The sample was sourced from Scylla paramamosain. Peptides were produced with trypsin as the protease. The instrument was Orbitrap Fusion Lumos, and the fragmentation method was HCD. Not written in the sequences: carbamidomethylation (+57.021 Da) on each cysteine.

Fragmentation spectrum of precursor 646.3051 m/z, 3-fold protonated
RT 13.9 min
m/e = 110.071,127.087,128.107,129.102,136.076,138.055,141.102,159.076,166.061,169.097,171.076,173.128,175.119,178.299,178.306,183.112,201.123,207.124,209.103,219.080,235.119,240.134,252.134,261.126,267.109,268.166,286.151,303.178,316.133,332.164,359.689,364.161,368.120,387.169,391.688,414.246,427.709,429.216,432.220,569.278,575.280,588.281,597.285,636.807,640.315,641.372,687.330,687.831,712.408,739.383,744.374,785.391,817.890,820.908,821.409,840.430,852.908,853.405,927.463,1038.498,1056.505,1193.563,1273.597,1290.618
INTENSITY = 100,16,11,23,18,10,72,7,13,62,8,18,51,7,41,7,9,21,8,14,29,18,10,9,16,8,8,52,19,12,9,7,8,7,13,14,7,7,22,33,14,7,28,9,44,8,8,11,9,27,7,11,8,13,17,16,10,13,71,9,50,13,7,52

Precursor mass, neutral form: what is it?
The calculation (m/z − 1.00728) × 3 returns 1935.893 Da.

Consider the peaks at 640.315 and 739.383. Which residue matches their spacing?
The peaks are 99.068 apart, matching valine (V) with residue mass 99.068.

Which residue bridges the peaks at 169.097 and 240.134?
A difference of 71.037 is observed; it matches alanine (A), residue mass 71.037.

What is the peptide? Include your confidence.
APAM(ox)LM(ox)PHESTVAHEQR
Est. probability: 99%

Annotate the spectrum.
110.071 is imm(H) | 141.102 is a2 | 927.463 is y8 | 169.097 is b2 | 303.178 is y2 | 1290.618 is y11 | 175.119 is y1 | 1056.505 is y9 | 640.315 is y5 | 569.278 is y4 | 235.119 is internal PH | 597.285 is y10^2 | 739.383 is y6 | 432.220 is y3 | 207.124 is internal PH-28 | 316.133 is internal PAM(ox) | 240.134 is b3 | 173.128 is internal TV-28 | 840.430 is y7 | 267.109 is internal HE | 219.080 is internal AM(ox) | 1193.563 is y10 | 332.164 is internal AM(ox)L | 1038.498 is y9-18 | 261.126 is internal M(ox)L | 201.123 is internal TV | 636.807 is y11-18^2 | 286.151 is y2-17 | 209.103 is internal AH | 183.112 is internal TV-18 | 429.216 is internal PAM(ox)L | 364.161 is internal PHE | 1273.597 is y11-17 | 387.169 is b4 | 588.281 is y10-18^2

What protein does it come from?
Cytosolic purine 5'-nucleotidase (O3P69_000927, A0AAW0UV08), residues 484 to 500.

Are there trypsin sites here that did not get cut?
None.